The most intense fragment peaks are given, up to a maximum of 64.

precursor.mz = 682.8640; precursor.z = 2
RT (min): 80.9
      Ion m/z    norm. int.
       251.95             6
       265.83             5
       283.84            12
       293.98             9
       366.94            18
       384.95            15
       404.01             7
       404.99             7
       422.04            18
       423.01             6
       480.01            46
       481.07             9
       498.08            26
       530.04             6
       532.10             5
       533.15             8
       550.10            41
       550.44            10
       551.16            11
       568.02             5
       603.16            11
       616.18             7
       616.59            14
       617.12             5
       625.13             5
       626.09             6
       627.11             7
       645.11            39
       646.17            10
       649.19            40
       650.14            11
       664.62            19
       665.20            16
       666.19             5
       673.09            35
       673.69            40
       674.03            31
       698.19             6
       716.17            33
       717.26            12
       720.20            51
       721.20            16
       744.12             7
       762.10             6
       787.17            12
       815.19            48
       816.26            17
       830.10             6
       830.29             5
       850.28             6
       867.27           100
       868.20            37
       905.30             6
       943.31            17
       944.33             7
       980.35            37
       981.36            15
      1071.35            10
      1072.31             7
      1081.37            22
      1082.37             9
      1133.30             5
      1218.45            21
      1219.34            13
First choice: DPATLFAVQQFK (99%)
PTMs: none; Elemental formula: C64H97N15O18; Bonds covered: 10 of 11; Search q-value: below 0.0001; Measured neutral mass: 1363.713 Da; Stretches of unproven order: P2-A3
Fragment ions: b3-H2O (265.83); b3 (283.84); y2 (293.98); b4-H2O (366.94); b4 (384.95); y3-H2O (404.01); y3-NH3 (404.99); y3 (422.04); y3 13C (423.01); b5-H2O (480.01); b5-H2O 13C (481.07); b5 (498.08); y4-NH3 (533.15); y4 (550.10); y11-H2O²⁺ (616.18); y11²⁺ (625.13); b6-H2O (627.11); b6 (645.11); b6 13C (646.17); y5 (649.19); y5 13C (650.14); precursor-H2O²⁺ (673.69); b7-H2O (698.19); b7 (716.17); b7 13C (717.26); y6 (720.20); y6 13C (721.20); b8 (815.19); b8 13C (816.26); y7-NH3 (850.28); y7 (867.27); y7 13C (868.20); b9 (943.31); b9 13C (944.33); y8 (980.35); y8 13C (981.36); b10 (1071.35); b10 13C (1072.31); y9 (1081.37); y9 13C (1082.37); b11 (1218.45); b11 13C (1219.34)

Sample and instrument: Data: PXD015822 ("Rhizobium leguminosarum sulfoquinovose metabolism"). Sample source (organism): Rhizobium cf. leguminosarum. The study examines how Rhizobium leguminosarum metabolises sulfoquinovose by comparing whole-cell proteomes of cultures grown with and without sulfoquinovose. Five biological replicates per growth condition were analysed by label-free quantification. Sample details: material: whole cell lysate; treatment: sulfoquinovose. The digesting enzyme was trypsin. Mass spectrometer LTQ Orbitrap Elite, fragmentation CID. The fragment scans are low resolution (about ±0.5 m/z).